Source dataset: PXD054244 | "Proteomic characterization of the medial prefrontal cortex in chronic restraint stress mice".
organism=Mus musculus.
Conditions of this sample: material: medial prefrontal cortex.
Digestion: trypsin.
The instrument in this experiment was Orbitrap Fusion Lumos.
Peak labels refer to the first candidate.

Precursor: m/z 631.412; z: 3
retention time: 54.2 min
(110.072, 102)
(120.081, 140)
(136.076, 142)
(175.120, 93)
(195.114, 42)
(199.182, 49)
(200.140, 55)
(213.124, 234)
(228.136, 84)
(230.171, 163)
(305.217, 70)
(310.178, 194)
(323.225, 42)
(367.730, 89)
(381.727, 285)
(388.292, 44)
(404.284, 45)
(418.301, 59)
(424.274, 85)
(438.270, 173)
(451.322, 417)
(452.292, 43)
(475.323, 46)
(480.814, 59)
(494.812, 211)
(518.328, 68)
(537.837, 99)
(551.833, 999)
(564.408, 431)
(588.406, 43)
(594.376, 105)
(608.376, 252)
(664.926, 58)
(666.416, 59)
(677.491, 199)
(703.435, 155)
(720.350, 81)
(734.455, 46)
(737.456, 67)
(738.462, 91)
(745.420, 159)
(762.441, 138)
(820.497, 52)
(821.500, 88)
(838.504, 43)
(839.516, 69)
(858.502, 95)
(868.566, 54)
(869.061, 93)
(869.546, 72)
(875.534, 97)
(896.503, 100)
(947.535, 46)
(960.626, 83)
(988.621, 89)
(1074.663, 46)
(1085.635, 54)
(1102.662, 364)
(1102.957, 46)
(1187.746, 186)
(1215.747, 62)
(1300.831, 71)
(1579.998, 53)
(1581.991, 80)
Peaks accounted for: y1 +K[TMTpro] (451.322); y2 +L (564.408); y3 +L (677.491); b4 (762.441); b4++ (381.727); b5 +I (875.534); b5++ (438.270); b6 +L (988.621); b6++ (494.812); b7 +N (1102.662); b7++ (551.833); b8 +L (1215.747); b8++ (608.376); b4-NH3 (745.420); b5-NH3 (858.502); b7-NH3 (1085.635); a4 (734.455); a6 (960.626); a7 (1074.663); a8 (1187.746); int LN-CO (200.140); int LN (228.136); intact tag (305.217)
Leading candidate: [TMTpro]-RATEILNLLLK[TMTpro]
Conf.: secure, 99%
Modified residues: a TMTpro tag on the N-terminus and a TMTpro tag on K11 | Elemental formula: C74[13C]14H156N18[15N]4O22 | Intensity explained: 58% | Bonds covered: 7 of 10 | Precursor neutral mass: 1891.214 Da | Residues the ladder does not order: R1-E4
Probable co-eluting peptide: [TMTpro]-FTIATLPPP, 2+, precursor 630.88. Ions: y2 (213.124); y3 (310.178); b3 (666.416); b4 (737.456); b5 (838.504)